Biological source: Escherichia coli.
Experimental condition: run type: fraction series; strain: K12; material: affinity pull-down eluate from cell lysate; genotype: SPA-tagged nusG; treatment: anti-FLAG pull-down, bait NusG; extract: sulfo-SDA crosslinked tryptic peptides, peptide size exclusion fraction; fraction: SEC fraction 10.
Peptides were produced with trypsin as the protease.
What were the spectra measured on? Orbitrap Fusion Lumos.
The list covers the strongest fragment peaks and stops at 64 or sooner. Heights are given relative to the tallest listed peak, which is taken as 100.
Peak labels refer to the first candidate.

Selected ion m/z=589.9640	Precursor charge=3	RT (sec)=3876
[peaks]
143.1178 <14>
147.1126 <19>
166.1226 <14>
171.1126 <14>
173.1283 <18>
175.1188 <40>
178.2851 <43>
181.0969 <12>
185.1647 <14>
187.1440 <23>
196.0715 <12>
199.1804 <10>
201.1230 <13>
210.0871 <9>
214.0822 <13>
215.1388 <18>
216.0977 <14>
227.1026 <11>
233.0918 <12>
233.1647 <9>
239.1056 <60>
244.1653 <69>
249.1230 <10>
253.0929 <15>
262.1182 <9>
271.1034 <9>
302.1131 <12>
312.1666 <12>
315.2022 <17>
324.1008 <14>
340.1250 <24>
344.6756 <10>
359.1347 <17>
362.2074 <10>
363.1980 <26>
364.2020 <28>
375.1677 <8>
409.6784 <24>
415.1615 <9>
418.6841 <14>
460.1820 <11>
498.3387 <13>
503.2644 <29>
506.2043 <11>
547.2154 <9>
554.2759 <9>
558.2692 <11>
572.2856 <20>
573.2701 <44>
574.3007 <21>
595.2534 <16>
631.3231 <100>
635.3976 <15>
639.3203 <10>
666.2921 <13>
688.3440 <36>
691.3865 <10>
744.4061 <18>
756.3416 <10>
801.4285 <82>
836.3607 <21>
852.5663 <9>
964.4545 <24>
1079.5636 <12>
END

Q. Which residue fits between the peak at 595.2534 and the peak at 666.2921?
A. Observed 71.0387, residue mass 71.0371, matched to alanine (A).

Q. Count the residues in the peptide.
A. Residue count: 18.

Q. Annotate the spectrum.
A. 147.1126 -> y(1) +K; 244.1653 -> y(2) +P; 315.2022 -> y(3) +A; 503.2644 -> y(5) +GM; 574.3007 -> y(6) +A; 631.3231 -> y(7) +G; 744.4061 -> y(8) +L; 801.4285 -> y(9) +G; 324.1008 -> b(2) +YC[Carbamidomethyl]; 595.2534 -> b(5) +SLA; 666.2921 -> b(6) +A; 506.2043 -> b(4)-H2O; 836.3607 -> b(8)-H2O

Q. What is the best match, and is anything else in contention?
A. YC[Carbamidomethyl]SLAATSLGLGAGMAPK (confidence 99%)

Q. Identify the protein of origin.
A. Hydrogenase-1 small chain (hyaA, P69739), residues 24 to 41.

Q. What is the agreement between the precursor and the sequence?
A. From the calculated m/z, 589.9638, an error of +0.4 ppm follows.

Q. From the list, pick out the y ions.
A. y1, y2, y3, y5, y6, y7, y8 and y9.